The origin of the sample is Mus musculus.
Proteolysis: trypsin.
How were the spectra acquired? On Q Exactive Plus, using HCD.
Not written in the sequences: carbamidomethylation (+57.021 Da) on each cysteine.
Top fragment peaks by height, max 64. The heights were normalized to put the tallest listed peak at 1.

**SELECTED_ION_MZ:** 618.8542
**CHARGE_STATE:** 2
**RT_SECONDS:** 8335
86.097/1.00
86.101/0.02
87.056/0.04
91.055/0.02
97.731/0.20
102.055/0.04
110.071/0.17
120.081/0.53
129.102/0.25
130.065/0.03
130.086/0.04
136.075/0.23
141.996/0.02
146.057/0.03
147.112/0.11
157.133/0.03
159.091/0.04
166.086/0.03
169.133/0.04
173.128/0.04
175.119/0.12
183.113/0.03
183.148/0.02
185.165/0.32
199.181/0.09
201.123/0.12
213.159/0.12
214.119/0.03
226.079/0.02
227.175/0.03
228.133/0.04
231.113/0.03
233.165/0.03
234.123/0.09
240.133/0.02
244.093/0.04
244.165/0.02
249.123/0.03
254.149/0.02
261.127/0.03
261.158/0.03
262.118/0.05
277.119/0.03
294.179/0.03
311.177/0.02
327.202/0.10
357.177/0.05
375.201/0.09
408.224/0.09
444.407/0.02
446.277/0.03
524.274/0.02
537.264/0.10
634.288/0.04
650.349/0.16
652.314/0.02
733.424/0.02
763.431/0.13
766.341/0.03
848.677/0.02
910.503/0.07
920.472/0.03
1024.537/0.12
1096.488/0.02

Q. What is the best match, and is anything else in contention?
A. {"VLNFLIENFK": 0.99}

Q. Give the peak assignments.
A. imm(L/I) = 86.097, imm(N) = 87.056, imm(E) = 102.055, imm(F) = 120.081, y1-H2O = 129.102, y1-NH3 = 130.086, y1 = 147.112, a2 = 185.165, internal LI-CO = 199.181, b2 = 213.159, internal LI = 227.175, internal LN = 228.133, internal FL-CO = 233.165, internal NF-CO = 234.123, internal EN = 244.093, internal FL = 261.158, internal NF = 262.118, y2 = 294.179, b3 = 327.202, internal IEN = 357.177, internal LNF = 375.201, y3 = 408.224, y4 = 537.264, y5 = 650.349, y6 = 763.431, y7 = 910.503, y8 = 1024.537